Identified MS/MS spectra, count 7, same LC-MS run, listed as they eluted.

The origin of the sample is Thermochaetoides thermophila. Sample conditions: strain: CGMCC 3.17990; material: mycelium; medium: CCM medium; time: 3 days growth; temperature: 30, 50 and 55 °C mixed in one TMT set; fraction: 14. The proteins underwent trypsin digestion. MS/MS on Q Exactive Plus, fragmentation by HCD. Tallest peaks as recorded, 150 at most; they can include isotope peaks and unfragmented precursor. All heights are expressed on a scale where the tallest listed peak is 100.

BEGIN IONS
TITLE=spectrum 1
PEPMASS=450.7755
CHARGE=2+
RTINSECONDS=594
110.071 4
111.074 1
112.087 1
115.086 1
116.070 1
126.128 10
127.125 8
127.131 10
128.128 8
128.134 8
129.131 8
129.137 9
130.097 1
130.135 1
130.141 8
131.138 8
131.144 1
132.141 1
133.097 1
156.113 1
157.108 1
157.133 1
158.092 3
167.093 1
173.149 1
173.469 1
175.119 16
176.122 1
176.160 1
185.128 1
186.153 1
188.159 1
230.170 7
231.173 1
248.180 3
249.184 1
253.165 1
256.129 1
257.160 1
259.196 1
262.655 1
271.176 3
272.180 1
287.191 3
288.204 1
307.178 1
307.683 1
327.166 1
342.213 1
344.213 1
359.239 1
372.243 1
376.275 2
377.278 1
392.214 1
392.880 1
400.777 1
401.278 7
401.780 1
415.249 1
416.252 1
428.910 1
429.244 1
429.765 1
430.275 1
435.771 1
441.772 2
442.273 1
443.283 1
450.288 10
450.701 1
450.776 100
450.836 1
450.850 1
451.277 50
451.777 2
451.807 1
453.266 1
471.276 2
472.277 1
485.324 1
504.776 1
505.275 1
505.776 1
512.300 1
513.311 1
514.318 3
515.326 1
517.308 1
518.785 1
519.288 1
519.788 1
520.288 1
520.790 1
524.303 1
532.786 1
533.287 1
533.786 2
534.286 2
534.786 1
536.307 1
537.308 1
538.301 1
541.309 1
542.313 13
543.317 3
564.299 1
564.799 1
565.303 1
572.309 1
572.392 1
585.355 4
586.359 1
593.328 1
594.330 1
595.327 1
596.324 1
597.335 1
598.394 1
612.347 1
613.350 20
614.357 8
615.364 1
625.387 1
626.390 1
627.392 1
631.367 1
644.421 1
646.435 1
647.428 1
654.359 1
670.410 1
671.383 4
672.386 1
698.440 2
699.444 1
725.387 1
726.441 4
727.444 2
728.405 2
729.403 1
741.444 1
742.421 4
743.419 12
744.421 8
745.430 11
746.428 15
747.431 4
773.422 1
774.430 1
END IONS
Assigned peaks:
y1+: 175.12
y2+: 288.20
y3+: 359.24
y4+: 430.28
y5+: 517.31
y6++: 307.68
b1+: 287.19
b3+: 471.28
b4+: 542.31
b5+: 613.35
b6+: 726.44
y1-H2O+: 157.11
y1-NH3+: 158.09
y2-NH3+: 271.18
y3-NH3+: 342.21
y6-NH3+: 597.34
b3-H2O+: 453.27
b4-H2O+: 524.30
a1+: 259.20
a3+: 443.28
a4+: 514.32
a5+: 585.36
a6+: 698.44
parent-H2O++: 441.77
parent++: 450.78
int. PSA: 256.13
int. PSAA: 327.17
R-NH3 immonium: 112.09
tag ion: 230.17
reporter: 126.13
reporter: 127.13
reporter: 127.13
reporter: 128.13
reporter: 128.13
reporter: 129.13
reporter: 129.14
reporter: 130.14
reporter: 130.14
reporter: 131.14
reporter: 131.14
reporter 13C: 132.14
y1+ 13C: 176.12
tag ion 13C: 231.17
y2-NH3+ 13C: 272.18
parent-H2O++ 13C: 442.27
parent++ 13C: 451.28
parent++ 13C2: 451.78
b3+ 13C: 472.28
a4+ 13C: 515.33
b4+ 13C: 543.32
a5+ 13C: 586.36
b5+ 13C: 614.36
b5+ 13C2: 615.36
a6+ 13C: 699.44
b6+ 13C: 727.44
Candidate: [TMT6plex]-GPSAALR
How sure: 99%
Other possibilities: none
Modifications: a TMT 6/10/11-plex tag on the N-terminus
Chemical formula: C36[13C]4H70N11[15N]O11
Order not fixed by the main ion series: none

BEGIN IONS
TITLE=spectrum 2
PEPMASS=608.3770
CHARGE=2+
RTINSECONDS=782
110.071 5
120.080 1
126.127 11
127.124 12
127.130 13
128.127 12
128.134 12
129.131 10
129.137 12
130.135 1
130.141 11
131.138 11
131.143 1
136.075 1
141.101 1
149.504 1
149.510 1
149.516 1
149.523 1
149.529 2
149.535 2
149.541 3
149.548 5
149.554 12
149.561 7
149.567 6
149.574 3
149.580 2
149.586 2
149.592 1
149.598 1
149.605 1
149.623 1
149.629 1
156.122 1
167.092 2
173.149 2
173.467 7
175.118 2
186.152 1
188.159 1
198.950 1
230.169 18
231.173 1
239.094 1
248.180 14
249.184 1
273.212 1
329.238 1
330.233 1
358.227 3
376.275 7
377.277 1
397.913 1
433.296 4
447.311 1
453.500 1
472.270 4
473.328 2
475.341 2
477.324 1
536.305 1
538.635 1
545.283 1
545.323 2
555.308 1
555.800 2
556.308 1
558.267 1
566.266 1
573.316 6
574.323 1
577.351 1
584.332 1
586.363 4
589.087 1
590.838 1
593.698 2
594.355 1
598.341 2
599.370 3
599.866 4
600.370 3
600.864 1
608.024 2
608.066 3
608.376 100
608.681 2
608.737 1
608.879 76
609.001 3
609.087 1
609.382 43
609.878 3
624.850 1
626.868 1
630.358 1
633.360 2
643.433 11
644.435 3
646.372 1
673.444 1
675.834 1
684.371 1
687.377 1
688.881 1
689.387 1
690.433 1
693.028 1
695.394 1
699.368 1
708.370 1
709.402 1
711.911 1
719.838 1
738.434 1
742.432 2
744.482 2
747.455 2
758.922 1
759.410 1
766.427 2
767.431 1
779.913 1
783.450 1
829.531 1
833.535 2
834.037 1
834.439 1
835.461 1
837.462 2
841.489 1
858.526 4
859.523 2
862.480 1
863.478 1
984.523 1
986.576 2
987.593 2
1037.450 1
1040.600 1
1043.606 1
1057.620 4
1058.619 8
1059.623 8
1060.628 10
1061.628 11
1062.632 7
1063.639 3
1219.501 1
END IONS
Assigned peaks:
y1+: 376.28
y2+: 433.30
y4+: 643.43
y5+: 744.48
y6+: 858.53
b1+: 358.23
b2+: 472.27
b3+: 573.32
b5+: 783.45
y6-NH3+: 841.49
b3-H2O+: 555.31
b5-NH3+: 766.43
a1+: 330.23
a3+: 545.32
parent-H2O++: 599.37
parent-NH3++: 599.87
parent++: 608.38
tag ion: 230.17
reporter: 126.13
reporter: 127.12
reporter: 127.13
reporter: 128.13
reporter: 128.13
reporter: 129.13
reporter: 129.14
reporter: 130.14
reporter: 130.14
reporter: 131.14
reporter: 131.14
tag ion 13C: 231.17
y1+ 13C: 377.28
b3+ 13C: 574.32
parent-NH3++ 13C: 600.37
parent++ 13C: 608.88
parent++ 13C2: 609.38
parent++ 13C3: 609.88
y4+ 13C: 644.44
b5-NH3+ 13C: 767.43
y6+ 13C: 859.52
Candidate: [TMT6plex]-QNTPLGK[TMT6plex]
How sure: 99%
Other possibilities: none
Modifications: a TMT 6/10/11-plex tag on the N-terminus and a TMT 6/10/11-plex tag on K7
Chemical formula: C48[13C]8H96N12[15N]2O15
Order not fixed by the main ion series: P4-L5

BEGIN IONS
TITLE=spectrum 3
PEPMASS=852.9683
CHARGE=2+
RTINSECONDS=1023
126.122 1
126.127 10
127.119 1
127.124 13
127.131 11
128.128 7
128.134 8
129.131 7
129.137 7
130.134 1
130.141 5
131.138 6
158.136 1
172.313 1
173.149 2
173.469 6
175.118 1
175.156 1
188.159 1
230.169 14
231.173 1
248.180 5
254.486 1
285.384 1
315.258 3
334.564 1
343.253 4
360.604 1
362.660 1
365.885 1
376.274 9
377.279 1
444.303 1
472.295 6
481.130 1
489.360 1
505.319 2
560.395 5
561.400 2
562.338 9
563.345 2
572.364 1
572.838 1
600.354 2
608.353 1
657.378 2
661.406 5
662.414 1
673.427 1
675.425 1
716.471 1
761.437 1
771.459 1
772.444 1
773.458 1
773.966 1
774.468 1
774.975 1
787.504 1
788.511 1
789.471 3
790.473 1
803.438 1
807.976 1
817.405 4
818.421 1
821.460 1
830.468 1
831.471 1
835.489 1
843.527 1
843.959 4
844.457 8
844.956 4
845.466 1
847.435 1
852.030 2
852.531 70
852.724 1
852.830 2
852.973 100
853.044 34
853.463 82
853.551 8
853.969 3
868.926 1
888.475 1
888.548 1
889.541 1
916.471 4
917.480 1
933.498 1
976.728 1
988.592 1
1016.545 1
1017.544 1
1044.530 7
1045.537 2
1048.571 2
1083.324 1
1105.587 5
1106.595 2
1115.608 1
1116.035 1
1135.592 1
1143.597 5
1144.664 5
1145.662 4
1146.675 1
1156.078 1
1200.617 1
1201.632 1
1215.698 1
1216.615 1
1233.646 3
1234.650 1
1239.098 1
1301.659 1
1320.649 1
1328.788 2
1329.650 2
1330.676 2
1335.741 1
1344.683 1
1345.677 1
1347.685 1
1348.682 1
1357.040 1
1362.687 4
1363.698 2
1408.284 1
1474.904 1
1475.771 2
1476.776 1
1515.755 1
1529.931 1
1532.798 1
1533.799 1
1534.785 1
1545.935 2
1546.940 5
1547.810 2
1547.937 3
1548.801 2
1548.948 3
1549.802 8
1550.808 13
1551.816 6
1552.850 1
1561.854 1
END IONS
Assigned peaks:
y1+: 376.27
y2+: 505.32
y3+: 562.34
y4+: 661.41
y5+: 789.47
y7+: 1048.57
y8+: 1105.59
y9+: 1233.65
y10+: 1362.69
b1+: 343.25
b2+: 472.30
b3+: 600.35
b4+: 657.38
b5+: 817.41
b6+: 916.47
b7+: 1044.53
b8+: 1143.60
b9+: 1200.62
b10+: 1329.65
y5-H2O+: 771.46
y5-NH3+: 772.44
y9-NH3+: 1216.62
y10-H2O+: 1344.68
a1+: 315.26
a2+: 444.30
a3+: 572.36
a6+: 888.48
a8+: 1115.61
parent-H2O++: 843.96
parent-NH3++: 844.46
parent++: 852.97
tag ion: 230.17
reporter: 126.12
reporter: 126.13
reporter: 127.12
reporter: 127.12
reporter: 127.13
reporter: 128.13
reporter: 128.13
reporter: 129.13
reporter: 129.14
reporter: 130.13
reporter: 130.14
reporter: 131.14
tag ion 13C: 231.17
y1+ 13C: 377.28
y3+ 13C: 563.35
y4+ 13C: 662.41
y5+ 13C: 790.47
parent-NH3++ 13C: 844.96
b6+ 13C: 917.48
b7+ 13C: 1045.54
y8+ 13C: 1106.60
y9+ 13C: 1234.65
y10-H2O+ 13C: 1345.68
y10+ 13C: 1363.70
Candidate: [TMT6plex]-LEQGC[Carbamidomethyl]VQVGEK[TMT6plex]
How sure: 99%
Other possibilities: none
Modifications: a TMT 6/10/11-plex tag on the N-terminus, carbamidomethylation on C5 and a TMT 6/10/11-plex tag on K11
Chemical formula: C67[13C]8H127N17[15N]2O23S
Order not fixed by the main ion series: none
Likely interfering peptide: [TMT6plex]-EK[TMT6plex]AEIDAIK[TMT6plex]/2 at m/z 852.53, with y2+ 489.36, y3+ 560.40, y4+ 675.43, b2+ 716.47, b3+ 787.50, y5+ 788.51, b6+ 1144.66, b7+ 1215.70, b8+ 1328.79

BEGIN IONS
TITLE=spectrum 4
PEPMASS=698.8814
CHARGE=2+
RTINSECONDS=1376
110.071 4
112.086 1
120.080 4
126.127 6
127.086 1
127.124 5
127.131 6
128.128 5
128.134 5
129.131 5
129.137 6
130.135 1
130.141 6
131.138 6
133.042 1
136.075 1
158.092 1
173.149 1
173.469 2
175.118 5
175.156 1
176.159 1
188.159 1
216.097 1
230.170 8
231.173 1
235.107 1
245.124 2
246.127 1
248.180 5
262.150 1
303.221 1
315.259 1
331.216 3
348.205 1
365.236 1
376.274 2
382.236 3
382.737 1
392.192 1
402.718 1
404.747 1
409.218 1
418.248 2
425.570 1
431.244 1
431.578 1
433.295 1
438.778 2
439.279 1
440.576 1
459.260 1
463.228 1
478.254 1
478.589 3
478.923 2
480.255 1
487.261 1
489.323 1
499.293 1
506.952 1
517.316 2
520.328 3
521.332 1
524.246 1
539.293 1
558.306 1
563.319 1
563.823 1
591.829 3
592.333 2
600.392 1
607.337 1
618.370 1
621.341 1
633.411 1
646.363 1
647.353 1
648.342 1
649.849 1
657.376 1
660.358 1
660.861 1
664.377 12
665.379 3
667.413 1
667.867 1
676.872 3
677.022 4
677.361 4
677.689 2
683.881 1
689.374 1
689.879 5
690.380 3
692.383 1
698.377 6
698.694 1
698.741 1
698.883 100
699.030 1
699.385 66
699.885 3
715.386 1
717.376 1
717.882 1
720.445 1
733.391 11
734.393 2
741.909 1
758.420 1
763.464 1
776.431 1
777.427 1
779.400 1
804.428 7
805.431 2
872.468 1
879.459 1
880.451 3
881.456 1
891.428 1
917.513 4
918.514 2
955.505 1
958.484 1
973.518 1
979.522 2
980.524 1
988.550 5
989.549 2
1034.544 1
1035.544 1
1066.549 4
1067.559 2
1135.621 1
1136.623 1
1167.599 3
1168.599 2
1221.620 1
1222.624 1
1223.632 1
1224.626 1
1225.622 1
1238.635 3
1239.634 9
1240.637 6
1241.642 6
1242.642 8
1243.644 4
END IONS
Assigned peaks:
y1+: 175.12
y2+: 262.15
y3+: 409.22
y4+: 480.26
y6+: 664.38
y7+: 779.40
y8+: 880.45
y9+: 979.52
y10+: 1066.55
b1+: 331.22
b2+: 418.25
b3+: 517.32
b4+: 618.37
b5+: 733.39
b6+: 804.43
b7+: 917.51
b8+: 988.55
b9+: 1135.62
y1-NH3+: 158.09
y2-NH3+: 245.12
y3-NH3+: 392.19
y4-NH3+: 463.23
y6-H2O+: 646.36
y6-NH3+: 647.35
b5-H2O+: 715.39
a1+: 303.22
a3+: 489.32
a6+: 776.43
parent-H2O++: 689.88
parent++: 698.88
int. FS: 235.11
R-NH3 immonium: 112.09
F immonium: 120.08
tag ion: 230.17
reporter: 126.13
reporter: 127.12
reporter: 127.13
reporter: 128.13
reporter: 128.13
reporter: 129.13
reporter: 129.14
reporter: 130.14
reporter: 130.14
reporter: 131.14
tag ion 13C: 231.17
y2-NH3+ 13C: 246.13
y6+ 13C: 665.38
parent-H2O++ 13C: 690.38
parent++ 13C: 699.39
parent++ 13C2: 699.89
b5+ 13C: 734.39
b6+ 13C: 805.43
y8+ 13C: 881.46
b7+ 13C: 918.51
y9+ 13C: 980.52
b8+ 13C: 989.55
y10+ 13C: 1067.56
b9+ 13C: 1136.62
Candidate: [TMT6plex]-TSVTDALAFSR
How sure: 99%
Other possibilities: none
Modifications: a TMT 6/10/11-plex tag on the N-terminus
Chemical formula: C58[13C]4H102N15[15N]O20
Order not fixed by the main ion series: none

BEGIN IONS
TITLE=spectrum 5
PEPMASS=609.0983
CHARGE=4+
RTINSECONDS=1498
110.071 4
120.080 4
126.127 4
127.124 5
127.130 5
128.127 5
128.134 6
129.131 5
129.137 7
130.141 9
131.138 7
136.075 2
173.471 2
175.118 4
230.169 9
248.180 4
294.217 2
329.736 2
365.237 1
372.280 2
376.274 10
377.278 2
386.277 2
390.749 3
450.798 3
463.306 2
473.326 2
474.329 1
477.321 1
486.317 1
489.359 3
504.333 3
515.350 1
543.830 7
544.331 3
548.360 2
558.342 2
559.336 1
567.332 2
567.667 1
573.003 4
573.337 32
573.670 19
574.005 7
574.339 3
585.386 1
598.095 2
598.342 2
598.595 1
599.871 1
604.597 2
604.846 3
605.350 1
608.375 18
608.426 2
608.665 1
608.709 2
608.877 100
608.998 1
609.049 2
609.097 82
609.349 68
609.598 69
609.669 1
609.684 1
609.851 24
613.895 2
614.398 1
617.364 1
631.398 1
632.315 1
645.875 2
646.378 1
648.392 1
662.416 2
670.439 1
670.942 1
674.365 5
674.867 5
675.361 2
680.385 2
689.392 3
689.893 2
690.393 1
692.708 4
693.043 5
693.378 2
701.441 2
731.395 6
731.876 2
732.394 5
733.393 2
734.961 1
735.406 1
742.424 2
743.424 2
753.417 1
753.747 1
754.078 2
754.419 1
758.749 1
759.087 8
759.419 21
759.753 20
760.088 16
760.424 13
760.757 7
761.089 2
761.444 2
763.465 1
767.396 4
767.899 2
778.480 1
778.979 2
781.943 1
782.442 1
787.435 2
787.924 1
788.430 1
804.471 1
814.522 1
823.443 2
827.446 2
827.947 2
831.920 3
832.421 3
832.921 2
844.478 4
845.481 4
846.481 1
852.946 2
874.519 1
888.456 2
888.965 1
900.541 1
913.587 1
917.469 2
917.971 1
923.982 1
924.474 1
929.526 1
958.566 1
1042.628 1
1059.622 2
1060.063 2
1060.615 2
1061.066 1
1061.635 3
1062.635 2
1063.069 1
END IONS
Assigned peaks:
y1+: 376.27
y4++: 390.75
y9++: 674.37
y10++: 731.88
y11++: 767.40
y12++: 831.92
y13++: 888.46
y14++: 923.98
b1++: 294.22
b2++: 329.74
b3++: 386.28
b4++: 450.80
b5++: 486.32
b6++: 543.83
b7++: 617.36
b8++: 645.88
b9++: 689.39
b11++: 827.45
y2-NH3+: 515.35
y3-NH3+: 662.42
y4-NH3+: 763.47
b9-H2O++: 680.39
parent-H2O++++: 604.60
parent-NH3++++: 604.85
parent++++: 609.10
F immonium: 120.08
tag ion: 230.17
reporter: 126.13
reporter: 127.12
reporter: 127.13
reporter: 128.13
reporter: 128.13
reporter: 129.13
reporter: 129.14
reporter: 130.14
reporter: 131.14
y1+ 13C: 377.28
b6++ 13C: 544.33
parent++++ 13C: 609.35
parent++++ 13C2: 609.60
parent++++ 13C3: 609.85
b8++ 13C: 646.38
y9++ 13C: 674.87
b9++ 13C: 689.89
b9++ 13C2: 690.39
y11++ 13C: 767.90
b11++ 13C: 827.95
y12++ 13C: 832.42
y12++ 13C2: 832.92
y13++ 13C: 888.97
Candidate: [TMT6plex]-K[TMT6plex]AIEADFGSFETFRK[TMT6plex]
How sure: 99%
Other possibilities: none
Modifications: a TMT 6/10/11-plex tag on the N-terminus, a TMT 6/10/11-plex tag on K1 and a TMT 6/10/11-plex tag on K15
Chemical formula: C104[13C]12H180N23[15N]3O30
Order not fixed by the main ion series: F10-E11, T12-R14
Likely interfering peptide: [TMT6plex]-STIIGLVER/2 at m/z 608.88, with y1+ 175.12, y5+ 573.34, b5+ 701.44, b6+ 814.52, b7+ 913.59, b8+ 1042.63

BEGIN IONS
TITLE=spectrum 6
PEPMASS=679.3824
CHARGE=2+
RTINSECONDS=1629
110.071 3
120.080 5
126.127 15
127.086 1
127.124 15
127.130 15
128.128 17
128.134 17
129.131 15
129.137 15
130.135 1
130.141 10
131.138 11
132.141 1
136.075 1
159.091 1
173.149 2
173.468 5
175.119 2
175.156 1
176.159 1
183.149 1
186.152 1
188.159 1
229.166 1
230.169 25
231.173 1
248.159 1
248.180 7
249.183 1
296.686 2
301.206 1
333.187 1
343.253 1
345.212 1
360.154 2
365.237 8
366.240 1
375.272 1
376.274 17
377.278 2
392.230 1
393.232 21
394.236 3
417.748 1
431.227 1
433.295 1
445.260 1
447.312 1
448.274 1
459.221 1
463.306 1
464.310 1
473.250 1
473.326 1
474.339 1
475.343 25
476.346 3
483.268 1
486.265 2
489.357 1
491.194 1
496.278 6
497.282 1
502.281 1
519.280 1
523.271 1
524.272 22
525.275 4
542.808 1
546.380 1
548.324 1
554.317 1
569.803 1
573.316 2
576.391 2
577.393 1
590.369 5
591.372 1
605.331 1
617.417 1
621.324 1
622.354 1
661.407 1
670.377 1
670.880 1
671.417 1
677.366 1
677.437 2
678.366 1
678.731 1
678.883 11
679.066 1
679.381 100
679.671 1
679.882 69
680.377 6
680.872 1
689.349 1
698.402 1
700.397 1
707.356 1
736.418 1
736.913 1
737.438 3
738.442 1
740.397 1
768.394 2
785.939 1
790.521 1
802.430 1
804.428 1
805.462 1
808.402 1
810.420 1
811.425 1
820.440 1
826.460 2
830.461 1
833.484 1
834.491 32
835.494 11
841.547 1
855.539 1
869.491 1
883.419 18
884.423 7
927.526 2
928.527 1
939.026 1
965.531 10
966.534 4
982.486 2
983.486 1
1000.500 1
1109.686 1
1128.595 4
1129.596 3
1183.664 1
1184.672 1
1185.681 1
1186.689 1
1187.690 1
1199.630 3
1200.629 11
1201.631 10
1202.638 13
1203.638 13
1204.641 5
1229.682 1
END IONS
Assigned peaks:
y1+: 376.27
y2+: 475.34
y3+: 590.37
y4+: 737.44
y5+: 834.49
y5++: 417.75
y6+: 965.53
y6++: 483.27
b1+: 393.23
b2+: 524.27
b3+: 621.32
b4+: 768.39
b5+: 883.42
b6+: 982.49
a1+: 365.24
a2+: 496.28
a4+: 740.40
parent-H2O++: 670.38
parent++: 679.38
int. PFD: 360.15
int. PFDV: 459.22
int. MPFD: 491.19
F immonium: 120.08
Y immonium: 136.08
tag ion: 230.17
reporter: 126.13
reporter: 127.12
reporter: 127.13
reporter: 128.13
reporter: 128.13
reporter: 129.13
reporter: 129.14
reporter: 130.14
reporter: 130.14
reporter: 131.14
reporter 13C: 132.14
tag ion 13C: 231.17
a1+ 13C: 366.24
y1+ 13C: 377.28
b1+ 13C: 394.24
y2+ 13C: 476.35
a2+ 13C: 497.28
b2+ 13C: 525.28
y3+ 13C: 591.37
parent-H2O++ 13C: 670.88
parent++ 13C: 679.88
y4+ 13C: 738.44
y5+ 13C: 835.49
b5+ 13C: 884.42
y6+ 13C: 966.53
b6+ 13C: 983.49
Candidate: [TMT6plex]-YMPFDVK[TMT6plex]
How sure: 99%
Other possibilities: none
Modifications: a TMT 6/10/11-plex tag on the N-terminus and a TMT 6/10/11-plex tag on K7
Chemical formula: C59[13C]8H102N10[15N]2O15S
Order not fixed by the main ion series: none

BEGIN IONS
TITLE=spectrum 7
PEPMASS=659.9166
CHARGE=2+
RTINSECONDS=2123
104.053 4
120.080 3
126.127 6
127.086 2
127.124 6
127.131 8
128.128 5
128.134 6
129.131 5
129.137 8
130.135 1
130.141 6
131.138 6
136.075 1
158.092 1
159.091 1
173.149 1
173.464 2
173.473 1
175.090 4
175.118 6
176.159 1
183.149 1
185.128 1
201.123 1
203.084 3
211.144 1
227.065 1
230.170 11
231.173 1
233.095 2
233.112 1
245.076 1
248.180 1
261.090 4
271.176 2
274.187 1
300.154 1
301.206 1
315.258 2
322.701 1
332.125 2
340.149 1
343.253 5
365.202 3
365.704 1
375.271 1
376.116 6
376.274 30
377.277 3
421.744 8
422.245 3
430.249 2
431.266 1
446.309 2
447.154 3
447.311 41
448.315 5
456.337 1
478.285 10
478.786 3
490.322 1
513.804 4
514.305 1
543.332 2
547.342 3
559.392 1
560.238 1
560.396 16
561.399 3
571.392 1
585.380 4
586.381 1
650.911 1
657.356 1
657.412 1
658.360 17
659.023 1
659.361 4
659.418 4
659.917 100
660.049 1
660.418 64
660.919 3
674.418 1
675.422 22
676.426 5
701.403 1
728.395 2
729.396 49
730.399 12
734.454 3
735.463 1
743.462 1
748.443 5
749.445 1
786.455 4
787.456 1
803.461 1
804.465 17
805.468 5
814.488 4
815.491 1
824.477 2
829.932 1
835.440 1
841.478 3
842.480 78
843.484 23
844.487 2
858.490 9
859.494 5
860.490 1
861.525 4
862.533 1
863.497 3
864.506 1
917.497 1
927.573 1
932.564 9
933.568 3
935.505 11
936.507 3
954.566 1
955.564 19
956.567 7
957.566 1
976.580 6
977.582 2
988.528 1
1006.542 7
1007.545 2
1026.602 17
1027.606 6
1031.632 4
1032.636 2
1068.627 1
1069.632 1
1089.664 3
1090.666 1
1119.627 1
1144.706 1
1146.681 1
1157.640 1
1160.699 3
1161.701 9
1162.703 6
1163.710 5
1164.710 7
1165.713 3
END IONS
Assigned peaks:
y1+: 175.12
y5+: 571.39
y6+: 734.45
y7+: 863.50
y8+: 976.58
b1+: 343.25
b2+: 456.34
b3+: 585.38
b4+: 748.44
b5+: 861.53
b6+: 932.56
b7+: 1031.63
b8+: 1144.71
y1-NH3+: 158.09
y2-NH3+: 271.18
a1+: 315.26
parent-H2O++: 650.91
parent++: 659.92
Y immonium: 136.08
tag ion: 230.17
reporter: 126.13
reporter: 127.12
reporter: 127.13
reporter: 128.13
reporter: 128.13
reporter: 129.13
reporter: 129.14
reporter: 130.14
reporter: 130.14
reporter: 131.14
tag ion 13C: 231.17
b3+ 13C: 586.38
parent++ 13C: 660.42
parent++ 13C2: 660.92
y6+ 13C: 735.46
b4+ 13C: 749.45
b5+ 13C: 862.53
y7+ 13C: 864.51
b6+ 13C: 933.57
y8+ 13C: 977.58
b7+ 13C: 1032.64
Candidate: [TMT6plex]-LLEYLAVLR
How sure: 90%
Other possibilities: none
Modifications: a TMT 6/10/11-plex tag on the N-terminus
Chemical formula: C60[13C]4H108N13[15N]O15
Order not fixed by the main ion series: none